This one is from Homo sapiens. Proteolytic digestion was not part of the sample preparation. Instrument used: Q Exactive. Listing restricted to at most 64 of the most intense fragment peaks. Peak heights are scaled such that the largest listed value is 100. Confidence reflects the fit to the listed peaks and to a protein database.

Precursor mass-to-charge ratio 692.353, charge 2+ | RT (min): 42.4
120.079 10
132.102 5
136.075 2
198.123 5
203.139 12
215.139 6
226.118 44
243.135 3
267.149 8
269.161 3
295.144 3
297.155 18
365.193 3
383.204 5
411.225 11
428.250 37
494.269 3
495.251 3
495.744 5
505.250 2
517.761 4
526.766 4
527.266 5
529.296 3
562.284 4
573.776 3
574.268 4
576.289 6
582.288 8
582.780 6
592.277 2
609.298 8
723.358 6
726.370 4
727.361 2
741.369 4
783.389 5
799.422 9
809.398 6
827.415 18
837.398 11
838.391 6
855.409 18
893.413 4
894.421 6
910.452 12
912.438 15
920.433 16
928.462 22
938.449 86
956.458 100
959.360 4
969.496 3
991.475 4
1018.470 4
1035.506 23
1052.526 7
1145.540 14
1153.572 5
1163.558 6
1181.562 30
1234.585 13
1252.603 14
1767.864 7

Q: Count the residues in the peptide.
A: Peptide length = 12 residues.

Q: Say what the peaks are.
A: 120.08 = immonium F; 132.10 = y1; 198.12 = internal PQ-CO; 203.14 = y2; 226.12 = internal PQ; 297.16 = internal PQA; 365.19 = b3-H2O; 383.20 = b3; 411.23 = y4-NH3; 428.25 = y4; 527.27 = b9²⁺; 529.30 = y5; 576.29 = b5-H2O; 582.29 = b10-H2O²⁺; 582.78 = b10-NH3²⁺; 723.36 = b6-H2O; 726.37 = internal PRPNFN; 741.37 = b6; 827.42 = a7; 837.40 = b7-H2O; 838.39 = b7-NH3; 855.41 = b7; 928.46 = a8; 938.45 = b8-H2O; 956.46 = b8; 1035.51 = b9-H2O; 1153.57 = a10; 1163.56 = b10-H2O; 1181.56 = b10; 1234.59 = b11-H2O; 1252.60 = b11

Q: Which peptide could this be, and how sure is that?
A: {"EPRPNFNTPQAL": "99%"}

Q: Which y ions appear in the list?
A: y1, y2, y4 and y5.

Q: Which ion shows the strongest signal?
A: The ion b8 gives the peak at m/z 956.458; it corresponds to the first 8 residues (EPRPNFNT), charge 1+.

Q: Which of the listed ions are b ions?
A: b3, b6, b7, b8, b9, b10 and b11.